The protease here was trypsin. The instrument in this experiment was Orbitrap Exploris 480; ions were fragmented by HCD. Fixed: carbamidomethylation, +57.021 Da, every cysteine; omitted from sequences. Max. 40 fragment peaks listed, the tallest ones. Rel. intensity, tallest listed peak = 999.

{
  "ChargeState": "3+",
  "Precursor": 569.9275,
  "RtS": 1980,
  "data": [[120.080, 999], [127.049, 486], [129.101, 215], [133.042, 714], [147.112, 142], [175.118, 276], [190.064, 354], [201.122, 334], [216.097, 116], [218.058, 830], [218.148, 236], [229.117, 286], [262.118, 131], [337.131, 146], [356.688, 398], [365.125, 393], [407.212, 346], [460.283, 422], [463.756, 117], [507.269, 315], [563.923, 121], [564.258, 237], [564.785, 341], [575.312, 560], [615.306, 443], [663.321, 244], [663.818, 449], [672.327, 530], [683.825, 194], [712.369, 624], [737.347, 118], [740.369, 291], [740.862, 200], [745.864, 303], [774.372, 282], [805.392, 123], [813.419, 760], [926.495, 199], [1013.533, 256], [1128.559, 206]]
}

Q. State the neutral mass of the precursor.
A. 1706.761 Da; that is (m/z − 1.00728) times 3.

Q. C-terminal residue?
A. It is arginine (R).

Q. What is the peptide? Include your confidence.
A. CGFNTDSLTHDSVVR, confident

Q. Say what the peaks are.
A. y1 at 175.12, y4 at 460.28, y5 at 575.31, y6 at 712.37, y6++ at 356.69, y7 at 813.42, y7++ at 407.21, y8 at 926.50, y8++ at 463.76, y9 at 1013.53, y9++ at 507.27, y10 at 1128.56, y10++ at 564.79, y11++ at 615.31, y12++ at 672.33, y13++ at 745.86, y14++ at 774.37, b2 at 218.06, b3 at 365.13, y12-H2O++ at 663.32, y12-NH3++ at 663.82, y13-NH3++ at 737.35, a1 at 133.04, a2 at 190.06, a3 at 337.13, p-H2O+++ at 563.92, internal SL at 201.12, internal NT at 216.10, internal FN at 262.12, imm. F at 120.08, p-H2O+++ M+1 at 564.26

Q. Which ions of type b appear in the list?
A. b2 and b3.

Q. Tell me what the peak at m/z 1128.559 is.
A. mz=1128.559; ion=y10; description=the last 10 residues (DSLTHDSVVR), charge 1+

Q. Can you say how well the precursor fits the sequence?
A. Referenced to the computed m/z of 569.9300, the error is -4.4 ppm.